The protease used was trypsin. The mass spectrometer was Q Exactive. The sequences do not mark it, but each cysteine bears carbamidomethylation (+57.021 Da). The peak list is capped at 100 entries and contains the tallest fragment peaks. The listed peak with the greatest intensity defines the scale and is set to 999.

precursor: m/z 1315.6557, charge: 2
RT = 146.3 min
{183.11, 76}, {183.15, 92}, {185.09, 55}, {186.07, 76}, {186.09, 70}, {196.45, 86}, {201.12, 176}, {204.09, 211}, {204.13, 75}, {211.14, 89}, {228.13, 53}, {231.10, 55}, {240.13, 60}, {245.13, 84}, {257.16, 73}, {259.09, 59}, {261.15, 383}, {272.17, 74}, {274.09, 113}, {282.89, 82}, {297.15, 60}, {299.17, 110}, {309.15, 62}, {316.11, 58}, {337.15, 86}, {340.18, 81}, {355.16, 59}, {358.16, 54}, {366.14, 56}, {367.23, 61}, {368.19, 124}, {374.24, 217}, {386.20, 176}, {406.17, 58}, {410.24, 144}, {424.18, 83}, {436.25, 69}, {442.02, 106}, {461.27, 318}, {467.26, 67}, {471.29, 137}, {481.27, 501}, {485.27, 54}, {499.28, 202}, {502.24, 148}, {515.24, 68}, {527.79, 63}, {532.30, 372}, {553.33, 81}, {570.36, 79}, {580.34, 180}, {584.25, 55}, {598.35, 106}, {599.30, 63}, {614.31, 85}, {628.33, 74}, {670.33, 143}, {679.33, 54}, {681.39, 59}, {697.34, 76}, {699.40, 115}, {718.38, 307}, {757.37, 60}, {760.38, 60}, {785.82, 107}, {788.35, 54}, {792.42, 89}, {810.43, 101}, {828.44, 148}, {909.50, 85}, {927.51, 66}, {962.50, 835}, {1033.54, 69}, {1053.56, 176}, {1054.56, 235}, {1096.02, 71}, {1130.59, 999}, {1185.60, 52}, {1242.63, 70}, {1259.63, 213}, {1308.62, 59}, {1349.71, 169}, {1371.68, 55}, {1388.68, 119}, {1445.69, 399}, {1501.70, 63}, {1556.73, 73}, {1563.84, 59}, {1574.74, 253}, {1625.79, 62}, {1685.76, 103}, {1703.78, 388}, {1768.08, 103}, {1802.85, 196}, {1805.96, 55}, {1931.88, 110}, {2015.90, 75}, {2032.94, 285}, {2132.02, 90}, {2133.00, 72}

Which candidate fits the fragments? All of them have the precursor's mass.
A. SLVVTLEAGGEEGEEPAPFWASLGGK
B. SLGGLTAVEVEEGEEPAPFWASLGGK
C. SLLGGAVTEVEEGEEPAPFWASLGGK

Choice C (SLLGGAVTEVEEGEEPAPFWASLGGK). b and y ions with a match: 19 for A, 23 for B and 25 for C.

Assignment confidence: 0.99
Labelled peaks: 1130.59 y11+, 962.50 y9+, 481.27 b6-H2O+, 1445.69 y14+, 1703.78 y16+, 261.15 y3+, 532.30 y6+, 461.27 y5+, 718.38 y7+, 2032.94 y19+, 1574.74 y15+, 374.24 y4+, 1259.63 y12+, 499.28 b6+, 1802.85 y17+, 580.34 b7-H2O+, 201.12 b2+, 502.24 int(APFW), 828.44 b9+, 410.24 b5-H2O+, 670.33 int(PAPFWA), 471.29 a6+, 1388.68 y13+, 699.40 b8+, 299.17 int(LGGA), 1931.88 y18+, 598.35 b7+, 1685.76 y16-H2O+, 810.43 b9-H2O+, 2132.02 y20+, 909.50 b10-H2O+, 245.13 int(PF), 570.36 a7+, 183.11 b2-H2O+, 204.13 y2+, 2015.90 y19-NH3+, 1556.73 y15-H2O+, 186.09 int(GGA), 1033.54 y10+, 927.51 b10+, 599.30 int(PAPFW), 259.09 int(EE), 681.39 b8-H2O+, 316.11 int(EEG), 231.10 int(TE), 358.16 int(EVE), 228.13 int(LGG), 1185.60 b12+